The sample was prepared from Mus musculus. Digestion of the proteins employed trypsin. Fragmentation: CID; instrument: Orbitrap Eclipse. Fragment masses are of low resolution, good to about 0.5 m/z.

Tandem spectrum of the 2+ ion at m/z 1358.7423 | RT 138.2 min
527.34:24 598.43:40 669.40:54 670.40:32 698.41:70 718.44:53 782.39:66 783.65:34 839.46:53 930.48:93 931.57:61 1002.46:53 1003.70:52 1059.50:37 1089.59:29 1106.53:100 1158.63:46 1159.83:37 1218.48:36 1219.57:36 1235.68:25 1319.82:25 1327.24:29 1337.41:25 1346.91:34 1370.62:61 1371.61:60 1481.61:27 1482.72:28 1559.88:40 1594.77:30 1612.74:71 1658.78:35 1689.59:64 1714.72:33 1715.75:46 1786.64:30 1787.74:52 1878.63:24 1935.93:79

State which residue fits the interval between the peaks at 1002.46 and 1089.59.
The step is 87.13; serine (S) has residue mass 87.03 and matches it.

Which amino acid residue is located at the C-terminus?
Lysine, i.e. K.

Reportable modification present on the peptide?
Yes, list a TMT 6/10/11-plex tag on the N-terminus and a TMT 6/10/11-plex tag on K21.

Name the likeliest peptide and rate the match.
[+229.1629]-LLAAALGYSEQPDVEPDTLQK[+229.1629]
Confidence: 99%
Not ruled out: -

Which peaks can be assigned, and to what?
y4: 718.44
y6: 930.48
y7: 1059.50
y8: 1158.63
y10: 1370.62
y13: 1714.72
b3: 527.34
b4: 598.43
b5: 669.40
b6: 782.39
b7: 839.46
b8: 1002.46
b9: 1089.59
b10: 1218.48
b11: 1346.91
b15: 1786.64
y11-NH3: 1481.61
y6 M+1: 931.57
y10 M+1: 1371.61
y11-NH3 M+1: 1482.72

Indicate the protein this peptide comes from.
DIS3-like exonuclease 2 (Dis3l2, Q8CI75), residues 712 to 732.